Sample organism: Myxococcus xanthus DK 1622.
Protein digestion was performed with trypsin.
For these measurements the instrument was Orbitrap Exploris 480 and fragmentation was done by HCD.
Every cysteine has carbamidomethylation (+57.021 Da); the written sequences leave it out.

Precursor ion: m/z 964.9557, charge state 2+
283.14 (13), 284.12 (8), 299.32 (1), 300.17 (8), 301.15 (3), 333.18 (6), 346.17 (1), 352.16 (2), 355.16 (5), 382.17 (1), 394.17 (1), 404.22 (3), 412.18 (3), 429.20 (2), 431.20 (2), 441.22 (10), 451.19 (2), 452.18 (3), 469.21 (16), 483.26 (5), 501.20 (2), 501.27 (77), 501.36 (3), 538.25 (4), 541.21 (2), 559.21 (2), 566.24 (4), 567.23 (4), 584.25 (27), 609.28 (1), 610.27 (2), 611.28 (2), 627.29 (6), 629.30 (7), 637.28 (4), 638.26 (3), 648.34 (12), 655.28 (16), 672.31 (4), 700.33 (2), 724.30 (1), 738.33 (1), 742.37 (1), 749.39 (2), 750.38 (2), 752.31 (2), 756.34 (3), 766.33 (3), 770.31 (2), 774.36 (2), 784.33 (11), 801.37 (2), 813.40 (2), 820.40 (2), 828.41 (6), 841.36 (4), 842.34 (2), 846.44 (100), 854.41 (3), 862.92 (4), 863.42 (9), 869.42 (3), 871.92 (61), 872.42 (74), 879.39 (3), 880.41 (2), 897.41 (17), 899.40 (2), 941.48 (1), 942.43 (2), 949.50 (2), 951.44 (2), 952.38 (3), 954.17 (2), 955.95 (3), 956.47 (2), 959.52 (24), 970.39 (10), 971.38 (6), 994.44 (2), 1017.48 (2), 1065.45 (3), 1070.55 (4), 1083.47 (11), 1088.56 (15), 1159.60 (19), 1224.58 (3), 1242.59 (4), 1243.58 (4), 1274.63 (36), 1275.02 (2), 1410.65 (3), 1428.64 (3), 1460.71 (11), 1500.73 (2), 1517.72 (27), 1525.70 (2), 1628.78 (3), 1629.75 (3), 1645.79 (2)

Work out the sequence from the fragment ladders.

The 2+ precursor at m/z 964.9557 corresponds to a neutral mass of 1927.897 Da.

From a start of water plus a proton (19.018), the y ions read from the C-terminal end:
y ion 333.18: +314.16 = a gap (could be K + W, in either order)
y ion 404.22: +71.04 = A
y ion 501.27: +97.05 = P
y ion 648.34: +147.07 = F
y ion 749.39: +101.05 = T
y ion 846.44: +97.05 = P
y ion 959.52: +113.08 = L/I
y ion 1088.56: +129.04 = E
y ion 1159.60: +71.04 = A
y ion 1274.63: +115.03 = D
y ion 1460.71: +186.08 = W
y ion 1517.72: +57.01 = G
y ion 1645.79: +128.07 = Q
Difference between MH+ and the last y ion: 283.11 = a gap (could be P + W, in either order)

b ladder, starting at 1.007 for a proton, read from the N-terminus:
b ion 284.12: +283.11 = a gap (could be P + W, in either order)
b ion 412.18: +128.06 = Q
b ion 469.21: +57.03 = G
b ion 655.28: +186.07 = W
b ion 770.31: +115.03 = D
b ion 841.36: +71.05 = A
b ion 970.39: +129.03 = E
b ion 1083.47: +113.08 = L/I
b ion 1428.64: +345.17 = a gap, left open
b ion 1525.70: +97.06 = P

That gives {283.11}QGWDAELPTFPA{314.16}; these steps do not settle the rest. L is written for L/I.

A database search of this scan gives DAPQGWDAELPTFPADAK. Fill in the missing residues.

DAP weighs 283.117, for the gap of 283.11.
DAK weighs 314.159, for the gap of 314.16.
Peptide mass: 1927.895 Da (calculated).

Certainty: 0.99
Assignments: 283.14 (int PQG), 284.12 (b3), 333.18 (y3), 346.17 (int PTF), 355.16 (int PADA), 394.17 (b4-H2O), 404.22 (y4), 412.18 (b4), 429.20 (int DAEL), 451.19 (b5-H2O), 452.18 (b5-NH3), 469.21 (b5), 483.26 (y5-H2O), 501.27 (y5), 584.25 (int PQGWD), 627.29 (a6), 629.30 (y12-NH3++), 637.28 (b6-H2O), 638.26 (b6-NH3), 648.34 (y6), 655.28 (b6), 749.39 (y7), 752.31 (b7-H2O), 770.31 (b7), 841.36 (b8), 846.44 (y8), 862.92 (y16-H2O++), 863.42 (y16-NH3++), 871.92 (y16++), 872.42 (y16++ isotope), 952.38 (b9-H2O), 955.95 (p-H2O++), 959.52 (y9), 970.39 (b9), 1070.55 (y10-H2O), 1083.47 (b10), 1088.56 (y10), 1159.60 (y11), 1274.63 (y12), 1410.65 (b13-H2O), 1428.64 (b13), 1460.71 (y13), 1517.72 (y14), 1525.70 (b14), 1628.78 (y15-NH3), 1645.79 (y15)